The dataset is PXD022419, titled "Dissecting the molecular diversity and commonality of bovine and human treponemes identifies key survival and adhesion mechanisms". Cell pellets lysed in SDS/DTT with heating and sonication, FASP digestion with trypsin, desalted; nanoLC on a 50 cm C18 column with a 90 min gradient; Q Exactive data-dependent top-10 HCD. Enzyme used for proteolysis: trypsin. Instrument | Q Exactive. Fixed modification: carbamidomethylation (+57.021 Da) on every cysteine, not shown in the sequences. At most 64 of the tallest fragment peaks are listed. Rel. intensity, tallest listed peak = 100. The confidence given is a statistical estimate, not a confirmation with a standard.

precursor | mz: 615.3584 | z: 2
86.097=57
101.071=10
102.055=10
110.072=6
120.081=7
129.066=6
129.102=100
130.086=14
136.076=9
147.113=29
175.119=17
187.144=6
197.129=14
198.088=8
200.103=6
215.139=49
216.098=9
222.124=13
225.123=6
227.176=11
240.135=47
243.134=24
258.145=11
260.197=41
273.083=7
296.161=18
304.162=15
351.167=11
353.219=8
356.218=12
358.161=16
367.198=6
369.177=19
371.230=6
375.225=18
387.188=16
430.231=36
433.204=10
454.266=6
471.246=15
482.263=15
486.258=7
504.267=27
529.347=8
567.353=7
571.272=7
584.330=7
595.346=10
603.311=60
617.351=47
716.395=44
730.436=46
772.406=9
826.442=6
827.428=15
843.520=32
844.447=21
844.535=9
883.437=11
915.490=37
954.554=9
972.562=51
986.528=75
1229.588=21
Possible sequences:
  EKELLIEDLK - 90%
Modifications: none | Error: +8.8 ppm | Share of listed intensity explained: 51% | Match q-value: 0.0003 | From protein: Trigger factor (tig, A0AAE6M8H5) | Residues: 421-430 | Stretches of unproven order: E1-K2
Peak annotations: 86.10 (L/I immonium) | 102.06 (a1) | 129.10 (y1-H2O) | 130.09 (y1-NH3) | 147.11 (y1) | 240.14 (b2-H2O) | 258.15 (b2) | 260.20 (y2) | 353.22 (KEL-H2O internal) | 356.22 (ELL internal) | 358.16 (IED internal) | 369.18 (b3-H2O) | 371.23 (KEL internal) | 375.23 (y3) | 387.19 (b3) | 471.25 (LIED internal) | 482.26 (b4-H2O) | 486.26 (y4-H2O) | 504.27 (y4) | 595.35 (b5-H2O) | 617.35 (y5) | 730.44 (y6) | 843.52 (y7) | 954.55 (y8-H2O) | 972.56 (y8)
Likely co-fragmented peptide: EIAAQLGIEER, charge 2, m/z 614.83; its peaks: 175.12 (y1) | 243.13 (b2) | 304.16 (y2) | 433.20 (y3) | 603.31 (y5) | 716.40 (y6) | 915.49 (y8) | 986.53 (y9)